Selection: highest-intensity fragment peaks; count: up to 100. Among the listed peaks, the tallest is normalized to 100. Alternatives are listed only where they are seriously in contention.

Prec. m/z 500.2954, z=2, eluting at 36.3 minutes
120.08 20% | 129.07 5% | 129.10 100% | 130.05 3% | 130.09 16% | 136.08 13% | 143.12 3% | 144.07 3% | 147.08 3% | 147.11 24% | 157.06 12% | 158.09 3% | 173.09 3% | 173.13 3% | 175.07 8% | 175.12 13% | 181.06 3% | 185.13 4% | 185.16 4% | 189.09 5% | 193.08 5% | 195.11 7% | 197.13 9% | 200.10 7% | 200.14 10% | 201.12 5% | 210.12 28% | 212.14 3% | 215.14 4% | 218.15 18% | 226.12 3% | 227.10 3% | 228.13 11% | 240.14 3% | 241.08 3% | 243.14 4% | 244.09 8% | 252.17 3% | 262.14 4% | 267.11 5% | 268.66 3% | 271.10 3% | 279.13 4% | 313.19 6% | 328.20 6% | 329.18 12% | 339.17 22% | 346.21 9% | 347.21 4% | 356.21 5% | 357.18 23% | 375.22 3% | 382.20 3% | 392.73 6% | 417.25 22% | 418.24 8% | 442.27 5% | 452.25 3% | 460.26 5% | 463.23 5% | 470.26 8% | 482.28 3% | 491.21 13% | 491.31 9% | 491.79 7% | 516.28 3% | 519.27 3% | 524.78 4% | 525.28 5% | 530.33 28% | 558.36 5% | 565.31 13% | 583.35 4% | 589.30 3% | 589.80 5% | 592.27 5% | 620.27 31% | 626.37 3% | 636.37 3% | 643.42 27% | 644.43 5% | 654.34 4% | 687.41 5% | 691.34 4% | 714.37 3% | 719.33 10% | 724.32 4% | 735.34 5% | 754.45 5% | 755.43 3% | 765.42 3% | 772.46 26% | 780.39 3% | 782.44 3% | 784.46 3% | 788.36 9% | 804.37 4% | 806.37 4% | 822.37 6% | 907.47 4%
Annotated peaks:
y1-H2O: 129.10
y1-NH3: 130.09
y1: 147.11
a2: 200.14
y2-NH3: 201.12
b2-H2O: 210.12
y2: 218.15
b2: 228.13
internal LAQ: 313.19
y3-H2O: 328.20
a3: 329.18
b3-H2O: 339.17
y3: 346.21
b3: 357.18
y4: 417.25
b8-H2O 2+: 418.24
y8-NH3 2+: 442.27
b4-H2O: 452.25
b4: 470.26
y5: 530.33
b5: 583.35
b6-H2O: 636.37
y6: 643.42
y7-H2O: 754.45
y7-NH3: 755.43
b7-NH3: 765.42
y7: 772.46
b7: 782.44
Top hit: (fo)-AKEILAQAK
Confidence: high
PTMs: formylation on the N-terminus
Chemical formula: C44H78N12O14
Precursor mass error: +0.2 ppm
Explained intensity: 52%
Bond coverage: 7 of 8

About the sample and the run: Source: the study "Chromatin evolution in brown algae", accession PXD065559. Sample details: organism: Undaria pinnatifida; medium: Provasoli enriched seawater; extract: acid-extracted histones, in-gel trypsin digest; method: Orbitrap Astral, data-dependent acquisition. Enzyme used for proteolysis: trypsin. Fragment ions were generated by HCD.